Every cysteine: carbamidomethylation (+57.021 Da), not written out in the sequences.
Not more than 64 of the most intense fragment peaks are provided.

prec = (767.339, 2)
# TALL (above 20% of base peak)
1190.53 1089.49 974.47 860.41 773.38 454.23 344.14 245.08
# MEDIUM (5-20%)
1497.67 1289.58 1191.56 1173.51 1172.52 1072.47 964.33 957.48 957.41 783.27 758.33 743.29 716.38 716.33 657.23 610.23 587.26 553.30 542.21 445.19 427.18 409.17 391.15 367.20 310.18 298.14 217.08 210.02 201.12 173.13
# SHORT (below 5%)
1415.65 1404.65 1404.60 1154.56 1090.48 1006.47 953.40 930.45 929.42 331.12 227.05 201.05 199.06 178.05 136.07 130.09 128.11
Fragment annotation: y3 at 367.20 | y4 at 454.23 | y5 at 553.30 | y7 at 773.38 | y8 at 860.41 | y9 at 974.47 | y10 at 1089.49 | y11 at 1190.53 | y12 at 1289.58 | y13 at 1404.65 | b2 at 245.08 | b3 at 344.14 | b4 at 445.19 | y1-17 at 130.09 | y10-17 at 1072.47 | y11-18 at 1172.52 | y11-17 at 1173.51 | y11-17(2+) at 587.26 | b4-18 at 427.18 | b5-18 at 542.21 | b6-17 at 657.23 | b7-18 at 743.29 | a2 at 217.08 | prec-18(2+) at 758.33 | int(VT-28) at 173.13 | int(VT) at 201.12 | Y immonium at 136.07
Putative peptide: EDVTDNSGYVSGYK - 99%
PTMs: none | Formula: C65H96N16O27 | Backbone bonds with an ion: 10 of 13 | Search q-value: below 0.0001 | Protein's organism: Sus scrofa | Order taken from the database: G8-Y9, G12-K14

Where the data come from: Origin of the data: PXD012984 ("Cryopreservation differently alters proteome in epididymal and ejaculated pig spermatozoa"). The sample is from Sus scrofa domesticus. The study compares the proteome of fresh and frozen-thawed boar spermatozoa taken from the cauda epididymis and from the ejaculate of the same boars, which differ in how well they survive freezing. Four sperm sources (fresh and frozen-thawed, epididymal and ejaculated) were quantified by SWATH with three technical replicates each. Recorded for this sample: material: spermatozoa. Digestion protease: trypsin. The peptides were measured on TripleTOF 5600.